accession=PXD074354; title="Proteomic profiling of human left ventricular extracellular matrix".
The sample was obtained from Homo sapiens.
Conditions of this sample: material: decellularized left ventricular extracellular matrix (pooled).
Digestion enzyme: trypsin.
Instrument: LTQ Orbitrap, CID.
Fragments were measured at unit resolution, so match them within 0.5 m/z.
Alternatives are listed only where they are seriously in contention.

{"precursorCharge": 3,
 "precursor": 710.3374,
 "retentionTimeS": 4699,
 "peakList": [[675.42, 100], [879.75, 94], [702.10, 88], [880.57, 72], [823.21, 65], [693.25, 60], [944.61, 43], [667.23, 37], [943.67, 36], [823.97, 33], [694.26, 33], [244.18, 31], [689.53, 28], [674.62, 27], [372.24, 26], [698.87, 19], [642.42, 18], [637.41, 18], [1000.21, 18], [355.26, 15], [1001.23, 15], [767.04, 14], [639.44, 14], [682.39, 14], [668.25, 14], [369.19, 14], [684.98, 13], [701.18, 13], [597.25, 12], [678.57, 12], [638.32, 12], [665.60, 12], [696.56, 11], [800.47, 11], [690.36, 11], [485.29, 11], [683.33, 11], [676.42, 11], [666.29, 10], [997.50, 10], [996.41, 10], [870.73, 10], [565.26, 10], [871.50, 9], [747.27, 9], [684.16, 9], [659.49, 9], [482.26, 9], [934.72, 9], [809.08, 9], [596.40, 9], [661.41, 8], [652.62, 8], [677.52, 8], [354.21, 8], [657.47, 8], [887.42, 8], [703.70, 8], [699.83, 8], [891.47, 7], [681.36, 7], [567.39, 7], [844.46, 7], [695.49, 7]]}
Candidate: M[Oxidation]FTAGIDLMDM[Oxidation]ASDILQPK
Match probability: 0.70
Close rivals: M[Oxidation]FTAGIDLM[Oxidation]DMASDILQPK 0.10; MFTAGIDLM[Oxidation]DM[Oxidation]ASDILQPK 0.05
Localization is not certain.
Taxon: Homo sapiens | Observed mass: 2127.990 Da
Explained peaks for the first candidate:
* 244.18 = y2
* 354.21 = y3-H2O
* 355.26 = y3-NH3
* 372.24 = y3
* 485.29 = y4
* 567.39 = y10++
* 637.41 = b6
* 665.60 = b12++
* 689.53 = y12++
* 747.27 = y13++
* 800.47 = y7
* 823.21 = b15++
* 879.75 = b16++
* 943.67 = b17++
* 996.41 = b9